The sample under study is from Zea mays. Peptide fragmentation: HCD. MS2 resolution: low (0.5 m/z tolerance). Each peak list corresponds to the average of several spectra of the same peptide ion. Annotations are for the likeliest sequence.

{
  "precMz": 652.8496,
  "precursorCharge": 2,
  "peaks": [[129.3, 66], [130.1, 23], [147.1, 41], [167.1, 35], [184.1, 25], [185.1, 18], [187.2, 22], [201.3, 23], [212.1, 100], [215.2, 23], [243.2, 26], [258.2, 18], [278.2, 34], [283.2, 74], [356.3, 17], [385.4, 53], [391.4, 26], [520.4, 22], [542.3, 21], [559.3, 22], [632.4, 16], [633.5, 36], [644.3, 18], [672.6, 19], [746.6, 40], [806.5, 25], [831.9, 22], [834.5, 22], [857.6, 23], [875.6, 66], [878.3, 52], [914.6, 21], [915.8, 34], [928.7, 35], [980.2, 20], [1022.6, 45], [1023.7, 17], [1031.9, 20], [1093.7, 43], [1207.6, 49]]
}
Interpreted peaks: y1 (147.1) | a2 (184.1) | b2 (212.1) | y2 (278.2) | b3 (283.2) | y3 (391.4) | y4 (520.4) | b5-NH3 (542.3) | b5 (559.3) | y5 (633.5) | y6 (746.6) | y7-H2O (857.6) | y7 (875.6) | b8 (914.6) | y8 (1022.6) | y8 M+1 (1023.7) | y9 (1093.7) | y10 (1207.6)
Best candidate: PNAFEILELMK - 0.99
PTMs: none
Explained intensity: 54%
Backbone bonds with an ion: 10 of 10
Residues whose order the peaks leave open: none